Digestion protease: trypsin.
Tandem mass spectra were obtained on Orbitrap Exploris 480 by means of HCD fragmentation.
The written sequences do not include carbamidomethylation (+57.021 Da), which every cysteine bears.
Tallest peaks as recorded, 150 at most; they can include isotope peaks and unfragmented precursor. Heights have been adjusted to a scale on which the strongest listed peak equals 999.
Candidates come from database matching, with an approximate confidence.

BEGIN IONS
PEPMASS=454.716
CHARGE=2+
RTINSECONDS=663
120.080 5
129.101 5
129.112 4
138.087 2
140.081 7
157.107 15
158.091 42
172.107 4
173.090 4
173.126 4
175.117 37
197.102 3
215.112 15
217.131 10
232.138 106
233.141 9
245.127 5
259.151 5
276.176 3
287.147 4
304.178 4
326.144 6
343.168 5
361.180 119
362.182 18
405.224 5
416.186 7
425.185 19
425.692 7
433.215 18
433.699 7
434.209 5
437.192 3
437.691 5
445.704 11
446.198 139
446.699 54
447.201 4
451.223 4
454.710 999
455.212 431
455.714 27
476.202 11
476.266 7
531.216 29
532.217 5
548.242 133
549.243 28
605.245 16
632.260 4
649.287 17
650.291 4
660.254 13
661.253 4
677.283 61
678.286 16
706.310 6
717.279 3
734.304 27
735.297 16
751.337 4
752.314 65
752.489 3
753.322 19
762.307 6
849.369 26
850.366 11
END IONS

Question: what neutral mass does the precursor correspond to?
Computed: 907.417 Da. Method: (m/z − 1.00728) × 2.

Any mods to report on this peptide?
None.

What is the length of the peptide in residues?
The peptide has 7 residues.

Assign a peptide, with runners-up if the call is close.
* RFEDEGR [confident, 99%]

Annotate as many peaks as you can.
120.08 → immonium F
129.11 → a1
157.11 → y1-H2O
158.09 → y1-NH3
175.12 → y1
215.11 → y2-NH3
232.14 → y2
233.14 → y2 isotope
276.18 → a2
287.15 → b2-NH3
343.17 → y3-H2O
361.18 → y3
362.18 → y3 isotope
405.22 → a3
416.19 → b3-NH3
433.22 → b3
445.70 → precursor-H2O++
446.20 → precursor-NH3++
446.70 → precursor-NH3++ isotope
447.20 → precursor-NH3++ 2nd isotope
454.71 → precursor++
455.21 → precursor++ isotope
455.71 → precursor++ 2nd isotope
476.20 → y4
531.22 → b4-NH3
532.22 → b4-NH3 isotope
548.24 → b4
549.24 → b4 isotope
605.25 → y5
649.29 → a5
650.29 → a5 isotope
660.25 → b5-NH3
661.25 → b5-NH3 isotope
677.28 → b5
678.29 → b5 isotope
706.31 → a6
717.28 → b6-NH3
734.30 → b6
752.31 → y6
753.32 → y6 isotope

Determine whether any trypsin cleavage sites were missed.
1, after R1.

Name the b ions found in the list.
b3, b4, b5 and b6.